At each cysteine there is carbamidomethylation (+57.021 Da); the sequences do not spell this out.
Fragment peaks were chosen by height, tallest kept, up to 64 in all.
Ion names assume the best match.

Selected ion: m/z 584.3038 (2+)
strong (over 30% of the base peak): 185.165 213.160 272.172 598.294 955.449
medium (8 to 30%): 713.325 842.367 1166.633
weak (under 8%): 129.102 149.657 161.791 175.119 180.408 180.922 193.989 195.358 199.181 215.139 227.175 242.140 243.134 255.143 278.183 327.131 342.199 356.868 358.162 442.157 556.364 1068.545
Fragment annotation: 175.119: y1 | 185.165: a2 | 199.181: internal LL-28 | 213.160: b2 | 215.139: internal LE-28 | 227.175: internal LL | 243.134: internal LE | 255.143: y2-17 | 272.172: y2 | 327.131: internal DPN | 358.162: internal LED | 442.157: internal DPND | 598.294: y5 | 713.325: y6 | 842.367: y7 | 955.449: y8
Candidate: VLLEDPNDPR - near certain
Elemental formula: C50H82N14O18
Calculated mass: 1166.5932 Da
Explained intensity: 90%
Bond coverage: 6 of 9
Residues the ladder does not order: V1-L2, P6-D8

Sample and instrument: Species in the dataset: Spodoptera frugiperda and Trichoplusia ni. Conditions of this sample: strain: High Five; material: cells; extract: tryptic peptides, high pH reversed-phase prefractionated; method: MaxQuant Andromeda peak list, HCD FTMS. The peptides result from digestion with trypsin. The peak lists were processed by MaxQuant, which moves fragments of known charge to their 1+ m/z.